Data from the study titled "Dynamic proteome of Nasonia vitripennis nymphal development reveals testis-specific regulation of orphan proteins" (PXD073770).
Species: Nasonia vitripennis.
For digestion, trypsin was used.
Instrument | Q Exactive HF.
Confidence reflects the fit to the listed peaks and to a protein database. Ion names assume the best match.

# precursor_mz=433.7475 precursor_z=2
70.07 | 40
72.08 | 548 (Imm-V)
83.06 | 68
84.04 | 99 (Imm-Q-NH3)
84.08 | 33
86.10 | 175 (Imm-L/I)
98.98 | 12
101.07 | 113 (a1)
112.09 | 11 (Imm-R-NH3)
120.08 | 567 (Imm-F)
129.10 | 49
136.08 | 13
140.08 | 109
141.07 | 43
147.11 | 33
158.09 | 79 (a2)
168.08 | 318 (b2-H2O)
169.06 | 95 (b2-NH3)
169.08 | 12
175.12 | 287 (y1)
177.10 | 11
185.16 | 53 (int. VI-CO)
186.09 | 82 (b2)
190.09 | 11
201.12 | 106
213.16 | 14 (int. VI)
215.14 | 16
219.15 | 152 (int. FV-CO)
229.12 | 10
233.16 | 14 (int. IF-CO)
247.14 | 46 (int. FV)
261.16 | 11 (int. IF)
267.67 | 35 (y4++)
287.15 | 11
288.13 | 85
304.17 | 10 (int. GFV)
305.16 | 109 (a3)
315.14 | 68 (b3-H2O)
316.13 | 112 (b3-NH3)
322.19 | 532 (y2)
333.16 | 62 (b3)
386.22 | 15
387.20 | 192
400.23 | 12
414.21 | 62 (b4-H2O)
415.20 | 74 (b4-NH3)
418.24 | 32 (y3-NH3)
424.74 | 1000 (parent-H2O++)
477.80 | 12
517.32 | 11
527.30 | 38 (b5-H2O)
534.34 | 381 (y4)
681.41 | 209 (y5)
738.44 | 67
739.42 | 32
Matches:
  QGFVIFR	99%
PTMs: none
Chemical formula: C42H63N11O9
Calculated monoisotopic mass: 865.4810 Da
Mass error: -0.7 ppm
Bond coverage: 4 of 6
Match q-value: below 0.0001
Species: Nasonia vitripennis
Neutral mass: 865.480 Da